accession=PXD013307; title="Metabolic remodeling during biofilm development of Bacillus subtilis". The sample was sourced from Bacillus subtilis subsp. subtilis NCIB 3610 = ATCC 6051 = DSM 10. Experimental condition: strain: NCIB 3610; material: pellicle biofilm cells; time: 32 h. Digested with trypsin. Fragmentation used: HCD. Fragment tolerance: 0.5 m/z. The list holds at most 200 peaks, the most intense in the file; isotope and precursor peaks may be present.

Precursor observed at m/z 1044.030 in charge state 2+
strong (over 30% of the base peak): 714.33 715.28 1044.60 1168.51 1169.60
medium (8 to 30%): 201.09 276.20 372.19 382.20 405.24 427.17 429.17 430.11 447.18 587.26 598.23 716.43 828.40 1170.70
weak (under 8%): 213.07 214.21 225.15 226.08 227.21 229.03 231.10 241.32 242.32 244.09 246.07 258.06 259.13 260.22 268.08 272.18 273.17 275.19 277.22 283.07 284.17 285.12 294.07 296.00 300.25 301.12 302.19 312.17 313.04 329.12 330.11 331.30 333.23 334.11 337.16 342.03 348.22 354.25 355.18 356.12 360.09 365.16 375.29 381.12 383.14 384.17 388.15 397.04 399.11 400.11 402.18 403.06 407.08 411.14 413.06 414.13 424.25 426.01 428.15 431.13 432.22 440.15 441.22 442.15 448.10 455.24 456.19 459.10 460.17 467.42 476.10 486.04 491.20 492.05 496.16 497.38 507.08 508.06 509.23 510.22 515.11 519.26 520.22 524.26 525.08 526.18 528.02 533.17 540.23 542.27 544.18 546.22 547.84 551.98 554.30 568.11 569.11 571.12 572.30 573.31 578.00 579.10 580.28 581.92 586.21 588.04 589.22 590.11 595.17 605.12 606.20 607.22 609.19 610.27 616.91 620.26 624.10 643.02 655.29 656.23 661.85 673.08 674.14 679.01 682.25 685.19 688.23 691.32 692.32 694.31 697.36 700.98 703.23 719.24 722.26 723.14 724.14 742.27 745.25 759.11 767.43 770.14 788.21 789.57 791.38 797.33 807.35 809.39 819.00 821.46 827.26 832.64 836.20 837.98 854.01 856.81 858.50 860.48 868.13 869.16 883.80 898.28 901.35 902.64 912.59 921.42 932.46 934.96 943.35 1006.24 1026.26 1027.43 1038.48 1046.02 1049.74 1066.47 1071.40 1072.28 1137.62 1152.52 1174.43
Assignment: TVFQENSLPEDIPAVNWK (confidence 0.99)
PTMs: none; Elemental formula: C95H143N23O30; Monoisotopic mass: 2086.0371 Da; Matched intensity: 17%; Cleavages seen: 11 of 17; Protein: Tyrosine--tRNA ligase 2 (tyrS2, P25151); Residues: 331-348; Organism: Bacillus subtilis; Residues the ladder does not order: T1-V2, S7-L8, P9-D11, P13-A14, W17-K18
Ion assignments: 201.09 b2, 330.11 b3-H2O, 333.23 y2, 348.22 b3, 429.17 y3-H2O, 447.18 y3, 448.10 y3 iso1, 459.10 b4-NH3, 476.10 b4, 546.22 y4, 587.26 b5-H2O, 605.12 b5, 691.32 a6, 697.36 y6-NH3, 714.33 y6, 719.24 b6, 827.26 y7, 901.35 b8-H2O, 1168.51 y10